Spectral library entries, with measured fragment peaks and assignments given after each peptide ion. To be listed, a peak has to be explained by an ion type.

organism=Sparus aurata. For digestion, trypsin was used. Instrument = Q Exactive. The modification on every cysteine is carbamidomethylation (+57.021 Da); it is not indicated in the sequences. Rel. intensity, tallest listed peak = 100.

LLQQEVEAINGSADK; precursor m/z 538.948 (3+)
904.429 <20%> [y9+]
840.440 <10%> [b7+]
775.389 <29%> [y8+]
711.400 <11%> [b6+]
704.352 <63%> [y7+]
612.332 <32%> [b5+]
591.270 <100%> [y6+]
574.243 <20%> [y6-NH3+]
483.290 <10%> [b4+]
477.228 <42%> [y5+]
420.206 <12%> [y4+]
355.232 <11%> [b3+]
333.174 <17%> [y3+]
262.138 <23%> [y2+]
227.174 <11%> [b2+]
199.179 <26%> [a2+]
147.112 <41%> [y1+]
130.086 <20%> [y1-NH3+]
129.102 <49%> [y1-H2O+]
Confidence: confident